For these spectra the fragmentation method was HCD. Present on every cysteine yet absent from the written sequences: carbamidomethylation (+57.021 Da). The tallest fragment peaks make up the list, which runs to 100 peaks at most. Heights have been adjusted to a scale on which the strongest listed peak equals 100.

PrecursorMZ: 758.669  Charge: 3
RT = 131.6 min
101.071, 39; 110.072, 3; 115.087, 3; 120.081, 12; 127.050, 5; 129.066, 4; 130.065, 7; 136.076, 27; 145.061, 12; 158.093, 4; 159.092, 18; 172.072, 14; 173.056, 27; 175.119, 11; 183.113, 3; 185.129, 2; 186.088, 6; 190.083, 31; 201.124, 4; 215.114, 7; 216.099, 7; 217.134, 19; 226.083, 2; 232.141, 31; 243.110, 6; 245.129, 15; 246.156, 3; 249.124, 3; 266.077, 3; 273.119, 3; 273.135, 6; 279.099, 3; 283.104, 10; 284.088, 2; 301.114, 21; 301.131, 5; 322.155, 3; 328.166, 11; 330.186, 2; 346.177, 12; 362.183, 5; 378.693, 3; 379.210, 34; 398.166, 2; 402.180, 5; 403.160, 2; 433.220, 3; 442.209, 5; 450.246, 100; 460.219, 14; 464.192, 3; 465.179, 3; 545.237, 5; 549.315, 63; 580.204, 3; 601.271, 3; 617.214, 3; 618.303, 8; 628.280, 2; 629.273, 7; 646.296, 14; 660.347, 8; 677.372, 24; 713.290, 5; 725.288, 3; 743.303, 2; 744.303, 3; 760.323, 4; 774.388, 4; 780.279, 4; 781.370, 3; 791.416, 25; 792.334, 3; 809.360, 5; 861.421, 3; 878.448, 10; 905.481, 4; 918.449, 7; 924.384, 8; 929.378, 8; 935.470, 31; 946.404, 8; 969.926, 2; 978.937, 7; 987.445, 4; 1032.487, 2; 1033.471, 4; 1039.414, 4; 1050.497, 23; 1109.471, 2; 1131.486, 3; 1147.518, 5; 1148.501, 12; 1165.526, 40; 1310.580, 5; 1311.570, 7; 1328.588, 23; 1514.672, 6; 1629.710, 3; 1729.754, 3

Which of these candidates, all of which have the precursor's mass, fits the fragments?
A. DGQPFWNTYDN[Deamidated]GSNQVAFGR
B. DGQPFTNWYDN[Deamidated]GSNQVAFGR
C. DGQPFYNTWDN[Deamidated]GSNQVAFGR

B, which is DGQPFTNWYDN[Deamidated]GSNQVAFGR. b and y ions matched: 20 for A, 22 for B and 18 for C.

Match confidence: 0.99
What each peak is:
y4 450.25
y5 549.32
y11 1165.53
immonium Q 101.07
y3 379.21
y2 232.14
y9 935.47
immonium Y 136.08
b2 173.06
y7 791.42
y6 677.37
y10 1050.50
y12 1328.59
b3 301.11
int PF-CO 217.13
immonium W 159.09
int PF 245.13
int PFTN 460.22
int PFTNW 646.30
immonium F 120.08
a2 145.06
y11-NH3 1148.50
int PFT 346.18
y1 175.12
int PFT-H2O 328.17
b3-H2O 283.10
y8 878.45
b8 946.40
y6-NH3 660.35
b8-NH3 929.38
y9-NH3 918.45
y12-NH3 1311.57
y2-NH3 215.11
y17-NH3++ 978.94
int TN 216.10
int GQ 186.09
int NW-CO 273.14
int NQ 243.11
y13 1514.67
int TNW 402.18
y11-H2O 1147.52
int NW 301.13
y3-NH3 362.18
y12-H2O 1310.58
int PFTNWY 809.36
b5 545.24
y1-NH3 158.09
y10-NH3 1033.47
y7-NH3 774.39
y17++ 987.45
b7 760.32
a3 273.12
y4-NH3 433.22
int WYD 465.18
int FT 249.12
y8-NH3 861.42
int YD 279.10
int NWY 464.19
int WYDN[Deamidated] 580.20
y15 1729.75
b4 398.17
b7-NH3 743.30
b6-H2O 628.28
y10-H2O 1032.49
b9 1109.47
b3-NH3 284.09